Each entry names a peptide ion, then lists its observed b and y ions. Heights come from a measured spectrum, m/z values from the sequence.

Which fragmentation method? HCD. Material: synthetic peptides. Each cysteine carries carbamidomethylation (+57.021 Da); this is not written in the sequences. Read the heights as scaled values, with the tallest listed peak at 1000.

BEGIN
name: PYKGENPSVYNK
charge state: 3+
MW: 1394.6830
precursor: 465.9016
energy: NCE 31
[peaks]
147.113: 251 [y1]
195.113: 5 [b3^2]
261.123: 205 [b2]
261.156: 490 [y2]
288.145: 64 [b5^2]
345.166: 90 [b6^2]
354.190: 1000 [y6^2]
393.693: 174 [b7^2]
424.219: 647 [y3]
437.209: 151 [b8^2]
446.240: 49 [b4]
486.743: 43 [b9^2]
504.243: 12 [y9^2]
523.287: 555 [y4]
568.291: 161 [y10^2]
575.282: 772 [b5]
610.320: 712 [y5]
625.296: 8 [b11^2]
649.822: 173 [y11^2]
689.325: 436 [b6]
707.372: 718 [y6]
786.378: 8 [b7]
821.415: 36 [y7]
873.410: 51 [b8]
950.458: 10 [y8]
972.479: 54 [b9]
1007.479: 112 [y9]
1135.542: 9 [b10]
END

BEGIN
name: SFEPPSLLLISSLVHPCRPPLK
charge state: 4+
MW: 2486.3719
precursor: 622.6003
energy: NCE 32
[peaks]
147.113: 48 [y1]
235.108: 300 [b2]
260.197: 10 [y2]
364.150: 64 [b3]
434.247: 55 [y7^2]
454.302: 68 [y4]
464.259: 16 [y12^3]
501.954: 14 [y13^3]
502.777: 164 [y8^2]
552.311: 50 [y9^2]
558.256: 15 [b5]
577.343: 22 [y15^3]
608.853: 42 [y10^2]
645.288: 45 [b6]
652.369: 194 [y11^2]
676.399: 49 [y18^3]
695.885: 1000 [y12^2]
708.750: 459 [y19^3]
752.427: 813 [y13^2]
758.372: 329 [b7]
770.434: 23 [y6]
808.969: 461 [y14^2]
865.511: 186 [y15^2]
867.487: 523 [y7]
871.456: 260 [b8]
922.053: 26 [y16^2]
965.569: 61 [y17^2]
984.540: 88 [b9]
1004.546: 153 [y8]
1014.095: 79 [y18^2]
1103.614: 44 [y9]
END

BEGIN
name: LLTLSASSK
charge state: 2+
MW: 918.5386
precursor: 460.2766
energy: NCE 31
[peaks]
147.113: 33 [y1]
227.175: 233 [b2]
234.145: 71 [y2]
296.669: 4 [y6^2]
321.177: 149 [y3]
328.223: 51 [b3]
347.193: 2 [y7^2]
392.214: 96 [y4]
403.735: 4 [y8^2]
479.246: 378 [y5]
592.330: 202 [y6]
693.378: 1000 [y7]
806.462: 144 [y8]
END

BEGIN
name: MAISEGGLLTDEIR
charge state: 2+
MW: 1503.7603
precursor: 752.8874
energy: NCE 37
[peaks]
175.119: 229 [y1]
203.085: 800 [b2]
288.203: 289 [y2]
316.169: 137 [b3]
403.201: 43 [b4]
417.246: 306 [y3]
532.273: 106 [y4]
633.320: 259 [y5]
646.286: 13 [b7]
746.404: 347 [y6]
859.488: 121 [y7]
916.510: 254 [y8]
973.531: 897 [y9]
1102.574: 333 [y10]
1189.606: 1000 [y11]
1302.690: 128 [y12]
1373.727: 41 [y13]
END

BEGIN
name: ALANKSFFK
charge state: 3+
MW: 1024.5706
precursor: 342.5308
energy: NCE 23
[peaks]
147.113: 113 [y1]
185.128: 142 [b2]
294.181: 68 [y2]
328.692: 26 [y5^2]
385.713: 229 [y6^2]
421.232: 1000 [y7^2]
441.250: 51 [y3]
477.774: 313 [y8^2]
528.282: 198 [y4]
656.377: 183 [y5]
770.420: 104 [y6]
841.457: 45 [y7]
END

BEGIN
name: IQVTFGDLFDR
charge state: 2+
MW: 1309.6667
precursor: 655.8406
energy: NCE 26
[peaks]
175.119: 52 [y1]
242.150: 883 [b2]
290.146: 17 [y2]
341.218: 193 [b3]
435.211: 15 [y7^2]
437.214: 34 [y3]
442.266: 53 [b4]
485.735: 17 [y8^2]
535.269: 12 [y9^2]
550.298: 71 [y4]
589.334: 16 [b5]
599.299: 51 [y10^2]
646.356: 4 [b6]
665.325: 35 [y5]
722.347: 275 [y6]
761.383: 3 [b7]
869.415: 284 [y7]
874.467: 4 [b8]
970.463: 673 [y8]
1021.535: 2 [b9]
1069.531: 1000 [y9]
1197.590: 26 [y10]
END

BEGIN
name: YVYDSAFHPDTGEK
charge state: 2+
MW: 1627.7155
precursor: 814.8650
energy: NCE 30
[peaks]
147.113: 103 [y1]
263.139: 467 [b2]
276.155: 12 [y2]
333.177: 69 [y3]
392.185: 18 [y7^2]
426.202: 19 [b3]
434.225: 315 [y4]
541.229: 63 [b4]
544.754: 139 [y10^2]
549.251: 66 [y5]
602.267: 100 [y11^2]
646.304: 1000 [y6]
683.799: 490 [y12^2]
699.298: 17 [b6]
733.333: 119 [y13^2]
783.363: 321 [y7]
846.367: 21 [b7]
930.432: 251 [y8]
983.426: 104 [b8]
1001.469: 167 [y9]
1088.501: 294 [y10]
1195.505: 59 [b10]
1203.528: 335 [y11]
1366.591: 615 [y12]
1482.617: 41 [b13]
END

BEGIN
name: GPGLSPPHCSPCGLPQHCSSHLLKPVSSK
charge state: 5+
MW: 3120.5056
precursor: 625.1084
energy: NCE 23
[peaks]
155.081: 841 [b2]
212.103: 741 [b3]
325.187: 1000 [b4]
372.195: 198 [b8^2]
412.219: 448 [b5]
436.284: 64 [y8^2]
452.211: 96 [b9^2]
493.929: 92 [y13^3]
495.727: 141 [b10^2]
517.298: 164 [y5]
568.966: 685 [y15^3]
645.393: 151 [y6]
652.779: 258 [b13^2]
671.861: 134 [y12^2]
709.321: 142 [b14^2]
711.363: 510 [y19^3]
740.374: 472 [y20^3]
740.390: 472 [y13^2]
793.717: 165 [y21^3]
852.946: 735 [y15^2]
871.754: 147 [y23^3]
904.105: 124 [y24^3]
END

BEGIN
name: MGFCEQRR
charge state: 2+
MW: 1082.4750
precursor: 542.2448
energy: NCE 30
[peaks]
175.119: 1000 [y1]
189.069: 463 [b2]
294.664: 67 [y4^2]
331.220: 72 [y2]
336.138: 363 [b3]
374.680: 106 [y5^2]
448.214: 494 [y6^2]
459.279: 411 [y3]
476.725: 657 [y7^2]
496.168: 128 [b4]
625.211: 94 [b5]
909.371: 509 [b7]
952.442: 123 [y7]
END

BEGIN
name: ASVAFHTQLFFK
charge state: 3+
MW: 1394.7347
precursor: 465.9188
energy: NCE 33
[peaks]
147.113: 810 [y1]
159.076: 728 [b2]
258.145: 311 [b3]
294.181: 919 [y2]
441.250: 284 [y3]
460.753: 938 [y7^2]
534.287: 284 [y8^2]
569.806: 329 [y9^2]
619.340: 408 [y10^2]
662.856: 176 [y11^2]
682.392: 211 [y5]
783.440: 1000 [y6]
920.499: 602 [y7]
END

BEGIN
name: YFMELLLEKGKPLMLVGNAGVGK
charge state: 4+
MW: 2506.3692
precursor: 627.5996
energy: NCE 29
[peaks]
147.113: 94 [y1]
204.134: 179 [y2]
303.203: 39 [y3]
311.139: 399 [b2]
360.224: 100 [y4]
407.743: 34 [y9^2]
431.261: 52 [y5]
442.180: 16 [b3]
545.304: 125 [y6]
565.307: 30 [b14^3]
578.331: 126 [y12^2]
584.310: 58 [b9^2]
602.326: 757 [y7]
646.392: 62 [y19^3]
670.890: 104 [y14^2]
689.406: 176 [y20^3]
701.394: 487 [y8]
733.086: 1000 [y21^3]
734.937: 143 [y15^2]
782.109: 390 [y22^3]
799.458: 193 [y16^2]
814.478: 329 [y9]
856.000: 199 [y17^2]
912.542: 174 [y18^2]
945.519: 176 [y10]
969.084: 76 [y19^2]
1155.655: 122 [y12]
END

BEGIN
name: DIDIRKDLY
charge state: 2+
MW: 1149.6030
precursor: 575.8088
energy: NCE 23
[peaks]
182.081: 223 [y1]
229.118: 346 [b2]
295.165: 226 [y2]
344.145: 290 [b3]
404.240: 587 [y6^2]
410.192: 24 [y3]
428.730: 377 [b7^2]
457.229: 25 [b4]
461.753: 566 [y7^2]
485.272: 962 [b8^2]
518.295: 1000 [y8^2]
538.287: 78 [y4]
613.330: 82 [b5]
694.388: 152 [y5]
741.425: 460 [b6]
807.472: 255 [y6]
856.452: 279 [b7]
922.499: 582 [y7]
969.536: 97 [b8]
END

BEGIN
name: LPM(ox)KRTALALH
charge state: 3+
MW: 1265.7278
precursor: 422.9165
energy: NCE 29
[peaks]
156.077: 1000 [y1]
211.144: 30 [b2]
227.145: 1 [y4^2]
269.161: 87 [y2]
313.187: 1 [y6^2]
321.691: 7 [b5^2]
340.198: 31 [y3]
372.215: 4 [b6^2]
391.238: 18 [y7^2]
407.734: 28 [b7^2]
453.282: 13 [y4]
455.285: 78 [y8^2]
464.276: 14 [b8^2]
499.794: 121 [b9^2]
528.803: 99 [y9^2]
556.336: 25 [b10^2]
577.329: 378 [y10^2]
625.367: 4 [y6]
781.468: 2 [y7]
814.460: 8 [b7]
909.563: 4 [y8]
927.544: 1 [b8]
998.582: 79 [b9]
END